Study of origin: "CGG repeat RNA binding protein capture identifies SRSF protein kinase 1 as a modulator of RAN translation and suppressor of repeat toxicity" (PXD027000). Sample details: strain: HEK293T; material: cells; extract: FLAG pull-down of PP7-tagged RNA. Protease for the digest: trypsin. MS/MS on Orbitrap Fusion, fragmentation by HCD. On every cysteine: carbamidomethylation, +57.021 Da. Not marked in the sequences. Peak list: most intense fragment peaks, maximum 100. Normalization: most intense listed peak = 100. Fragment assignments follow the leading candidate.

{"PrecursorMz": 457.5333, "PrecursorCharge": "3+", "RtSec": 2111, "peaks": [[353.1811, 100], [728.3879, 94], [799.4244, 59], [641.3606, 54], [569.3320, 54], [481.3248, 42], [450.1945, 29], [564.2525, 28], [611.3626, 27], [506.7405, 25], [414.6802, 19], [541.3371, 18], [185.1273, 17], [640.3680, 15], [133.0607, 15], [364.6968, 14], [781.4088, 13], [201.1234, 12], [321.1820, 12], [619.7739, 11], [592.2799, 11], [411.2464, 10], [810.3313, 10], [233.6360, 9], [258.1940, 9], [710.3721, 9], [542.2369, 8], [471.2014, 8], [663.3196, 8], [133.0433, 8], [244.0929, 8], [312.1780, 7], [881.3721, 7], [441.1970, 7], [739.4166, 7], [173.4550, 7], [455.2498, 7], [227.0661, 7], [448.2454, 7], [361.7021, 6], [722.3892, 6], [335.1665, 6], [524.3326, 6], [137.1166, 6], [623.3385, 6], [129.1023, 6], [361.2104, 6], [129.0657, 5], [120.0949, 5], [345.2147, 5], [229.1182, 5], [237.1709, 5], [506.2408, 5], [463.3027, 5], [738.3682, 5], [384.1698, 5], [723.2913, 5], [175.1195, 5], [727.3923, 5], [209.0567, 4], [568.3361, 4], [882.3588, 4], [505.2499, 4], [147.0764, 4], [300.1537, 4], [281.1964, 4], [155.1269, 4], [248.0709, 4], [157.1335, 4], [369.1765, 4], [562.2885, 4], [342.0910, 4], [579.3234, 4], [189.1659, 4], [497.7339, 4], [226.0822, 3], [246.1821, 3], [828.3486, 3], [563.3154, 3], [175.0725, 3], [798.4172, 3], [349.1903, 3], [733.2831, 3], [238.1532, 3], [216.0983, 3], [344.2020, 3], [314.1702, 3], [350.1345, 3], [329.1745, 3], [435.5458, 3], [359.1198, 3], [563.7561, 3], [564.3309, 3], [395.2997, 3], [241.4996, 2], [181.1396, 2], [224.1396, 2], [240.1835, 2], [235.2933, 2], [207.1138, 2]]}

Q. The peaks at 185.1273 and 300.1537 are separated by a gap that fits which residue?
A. The difference is 115.0264, which corresponds to aspartate (D), residue mass 115.0269.

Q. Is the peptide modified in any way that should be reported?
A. Affirmative: a heavy SILAC label on R9 and a heavy SILAC label on R11.

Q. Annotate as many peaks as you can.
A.
- 185.1273: y1+ +R(+10.01)
- 300.1537: y2+ +D
- 233.6360: y3++ +R(+10.01)
- 828.3486: y6+ +SCD
- 414.6802: y6++
- 450.1945: y7++ +A
- 506.7405: y8++ +L
- 564.2525: y9++ +D
- 244.0929: b2+ +DQ
- 359.1198: b3+ +D
- 881.3721: y7-H2O+
- 882.3588: y7-NH3+
- 441.1970: y7-H2O++
- 497.7339: y8-H2O++
- 619.7739: y10-NH3++
- 226.0822: b2-H2O+
- 227.0661: b2-NH3+
- 342.0910: b3-NH3+
- 216.0983: a2+
- 133.0433: immonium C(cam)

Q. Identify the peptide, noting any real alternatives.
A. DQDLASCDR(+10.01)DR(+10.01) (99%)

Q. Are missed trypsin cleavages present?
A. It has none.

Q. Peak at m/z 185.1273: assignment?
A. Peak m/z 185.1273 -> y1+: the last residue (R), charge 1+.